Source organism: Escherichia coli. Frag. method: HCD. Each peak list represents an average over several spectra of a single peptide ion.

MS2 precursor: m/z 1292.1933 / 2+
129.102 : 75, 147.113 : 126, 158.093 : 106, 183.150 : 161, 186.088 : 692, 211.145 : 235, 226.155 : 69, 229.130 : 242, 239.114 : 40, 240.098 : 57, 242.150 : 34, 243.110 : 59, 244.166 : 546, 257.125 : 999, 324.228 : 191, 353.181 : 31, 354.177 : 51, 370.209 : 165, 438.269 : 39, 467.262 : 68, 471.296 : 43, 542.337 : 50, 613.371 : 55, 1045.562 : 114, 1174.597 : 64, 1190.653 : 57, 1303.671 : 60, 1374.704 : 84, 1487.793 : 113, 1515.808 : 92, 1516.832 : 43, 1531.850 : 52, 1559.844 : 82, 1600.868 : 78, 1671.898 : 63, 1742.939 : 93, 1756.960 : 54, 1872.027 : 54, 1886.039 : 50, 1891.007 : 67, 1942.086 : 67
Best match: NAALPNLFAALLAEEPVEIQNVPK, carrying a sodium ion in place of a proton (+21.982 Da) at an undetermined site (very strong, 99%)
Peak assignments:
129.102 → y1-H2O
147.113 → y1
158.093 → a2
183.150 → internal LP-CO
186.088 → b2
211.145 → internal LP
226.155 → y2-H2O
229.130 → a3
239.114 → b3-H2O
240.098 → b3-NH3
242.150 → internal IQ
243.110 → internal QN
244.166 → y2
257.125 → b3
353.181 → b4-NH3
370.209 → b4
438.269 → internal LPNL
467.262 → b5
1045.562 → y9
1174.597 → y10
1190.653 → y22-H2O 2+
1303.671 → y11
1374.704 → y12
1487.793 → y13
1600.868 → y14
1671.898 → y15
1742.939 → y16